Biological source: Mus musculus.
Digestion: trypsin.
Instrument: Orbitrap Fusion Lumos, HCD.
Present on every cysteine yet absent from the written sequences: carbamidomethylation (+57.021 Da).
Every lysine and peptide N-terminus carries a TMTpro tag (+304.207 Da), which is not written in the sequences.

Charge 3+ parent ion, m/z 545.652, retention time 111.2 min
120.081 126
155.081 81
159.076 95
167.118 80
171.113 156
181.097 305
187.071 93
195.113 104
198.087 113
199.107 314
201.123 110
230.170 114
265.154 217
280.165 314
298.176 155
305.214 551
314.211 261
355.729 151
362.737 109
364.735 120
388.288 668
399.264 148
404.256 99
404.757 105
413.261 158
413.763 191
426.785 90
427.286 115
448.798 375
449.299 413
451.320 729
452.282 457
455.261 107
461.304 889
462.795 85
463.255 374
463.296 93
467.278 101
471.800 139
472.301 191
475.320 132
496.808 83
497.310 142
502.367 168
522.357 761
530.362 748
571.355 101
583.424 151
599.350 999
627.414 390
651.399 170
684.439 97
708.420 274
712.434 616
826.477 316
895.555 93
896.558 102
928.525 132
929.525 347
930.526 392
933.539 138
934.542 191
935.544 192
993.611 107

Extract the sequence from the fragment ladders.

Precursor m/z = 545.652, charge = 3+, neutral mass = 1633.934 Da.

y series, reading in from the C-terminus, initial value water plus a proton (19.018):
y1 451.320: +432.302 = K(+304.21)
y2 522.357: +71.037 = A
y3 651.399: +129.042 = E
y4 708.420: +57.021 = G
Remainder from the last y ion to MH+: 926.52 = a gap, left open

Take a proton (1.007) as the start and read the b series from the N-terminus:
b1 452.282: +451.275 = F with the terminal +304.21
b2 599.350: +147.068 = F
b3 712.434: +113.084 = L/I
b4 826.477: +114.043 = N

Across the two ladders, b 826.477 to the complement of y 708.420: 101.05 = T

The matched peptide is FFLNTGEAK, calculated mass 1633.932 Da. The mass differences alone cannot distinguish L from I.

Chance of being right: 99%
Peak annotations: b2+ at 599.350, y2+ at 522.357, y1+ at 451.320, b3+ at 712.434, tag ion at 305.214, b1+ at 452.282, b4+ at 826.477, y4+ at 708.420, y3+ at 651.399, imm(F) at 120.081, a2+ at 571.355, a3+ at 684.439